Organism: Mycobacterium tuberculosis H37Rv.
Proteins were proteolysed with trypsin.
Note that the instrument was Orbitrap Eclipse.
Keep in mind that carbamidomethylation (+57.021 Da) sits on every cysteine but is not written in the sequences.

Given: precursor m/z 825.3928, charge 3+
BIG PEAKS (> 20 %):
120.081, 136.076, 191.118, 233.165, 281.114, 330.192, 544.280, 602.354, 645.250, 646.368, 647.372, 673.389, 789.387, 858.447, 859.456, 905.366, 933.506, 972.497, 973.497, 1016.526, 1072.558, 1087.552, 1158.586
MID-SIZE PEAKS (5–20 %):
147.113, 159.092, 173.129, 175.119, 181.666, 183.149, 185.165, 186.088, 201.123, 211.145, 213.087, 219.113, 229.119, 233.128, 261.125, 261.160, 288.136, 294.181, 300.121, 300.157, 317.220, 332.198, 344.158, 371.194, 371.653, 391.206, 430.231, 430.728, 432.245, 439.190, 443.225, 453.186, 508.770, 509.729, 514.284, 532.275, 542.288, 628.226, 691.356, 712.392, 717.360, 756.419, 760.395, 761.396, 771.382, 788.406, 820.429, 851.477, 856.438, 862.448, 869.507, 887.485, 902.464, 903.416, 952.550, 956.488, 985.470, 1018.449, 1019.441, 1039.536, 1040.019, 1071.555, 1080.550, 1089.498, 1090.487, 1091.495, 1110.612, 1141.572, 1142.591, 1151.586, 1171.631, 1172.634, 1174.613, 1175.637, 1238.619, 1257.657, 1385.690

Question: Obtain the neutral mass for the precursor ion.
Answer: Multiplying (m/z − 1.00728) by 3 gives a neutral mass of 2473.157 Da.

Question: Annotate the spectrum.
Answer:
147.113: y1+ +K
317.220: y3+ +GI
432.245: y4+ +D
602.354: y6+ +GL
673.389: y7+ +A
820.429: y8+ +M(ox)
933.506: y9+ +L
1080.550: y10+ +M(ox)
1151.586: y11+ +A
1238.619: y12+ +S
1385.690: y13+ +F
972.497: y18++
300.121: b3+ +SPD
645.250: b7+
905.366: b9+ +PY
1018.449: b10+ +L
1089.498: b11+ +A
869.507: y9-CH4SO+
1174.613: y12-CH4SO+
628.226: b7-NH3+
332.198: internal-LAF
120.081: imm. F
136.076: imm. Y

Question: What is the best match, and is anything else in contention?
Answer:
1. SPDSSGNPYLAFSAM(ox)LM(ox)AGLDGIK (almost certain, 99%)
Probably co-isolated: AALDPTGYLNAAVLFD, charge 2, m/z 825.92; its peaks: y2+ 281.114, b4+ 371.194, b8+ 789.387, b9+ 902.464, b11+ 1087.552, b12+ 1158.586, b13+ 1257.657